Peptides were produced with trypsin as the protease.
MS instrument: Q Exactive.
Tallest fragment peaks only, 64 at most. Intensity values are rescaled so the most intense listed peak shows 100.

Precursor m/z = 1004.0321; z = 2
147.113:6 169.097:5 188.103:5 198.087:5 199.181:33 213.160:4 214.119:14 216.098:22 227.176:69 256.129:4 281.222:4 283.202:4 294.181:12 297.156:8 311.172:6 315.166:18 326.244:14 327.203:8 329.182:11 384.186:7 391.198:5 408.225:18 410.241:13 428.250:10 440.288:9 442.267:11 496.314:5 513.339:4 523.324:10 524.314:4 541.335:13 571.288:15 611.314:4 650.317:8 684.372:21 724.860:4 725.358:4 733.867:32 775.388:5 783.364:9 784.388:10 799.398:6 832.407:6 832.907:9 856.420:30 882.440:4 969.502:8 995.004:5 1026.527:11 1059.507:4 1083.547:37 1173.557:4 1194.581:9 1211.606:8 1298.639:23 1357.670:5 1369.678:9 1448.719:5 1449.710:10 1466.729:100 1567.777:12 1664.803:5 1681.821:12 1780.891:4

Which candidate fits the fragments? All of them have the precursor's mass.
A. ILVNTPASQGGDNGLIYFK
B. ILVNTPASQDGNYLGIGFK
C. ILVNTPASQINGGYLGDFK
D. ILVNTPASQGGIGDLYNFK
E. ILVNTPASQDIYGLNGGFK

Answer: D (ILVNTPASQGGIGDLYNFK). Matched b and y ions per candidate: 18 for A, 16 for B, 18 for C, 23 for D and 17 for E.

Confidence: 0.99
Fragment ions:
147.113: y1
169.097: PA internal
188.103: NT-CO internal
198.087: NT-H2O internal
199.181: a2
213.160: LV internal
214.119: VN internal
216.098: NT internal
227.176: b2
256.129: PAS internal
294.181: y2
297.156: VNT-H2O internal
315.166: VNT internal
326.244: b3
327.203: LVN internal
384.186: NTPA internal
391.198: y3-NH3
408.225: y3
428.250: LVNT internal
440.288: b4
513.339: a5
523.324: b5-H2O
524.314: b5-NH3
541.335: b5
571.288: y4
684.372: y5
724.860: y14-H2O²⁺
725.358: y14-NH3²⁺
733.867: y14²⁺
775.388: y15-H2O²⁺
784.388: y15²⁺
799.398: y6
832.407: y16-H2O²⁺
832.907: y16-NH3²⁺
856.420: y7
882.440: y17-NH3²⁺
969.502: y8
1026.527: y9
1083.547: y10
1194.581: y11-NH3
1211.606: y11
1298.639: y12
1369.678: y13
1448.719: y14-H2O
1449.710: y14-NH3
1466.729: y14
1567.777: y15
1664.803: y16-NH3
1681.821: y16
1780.891: y17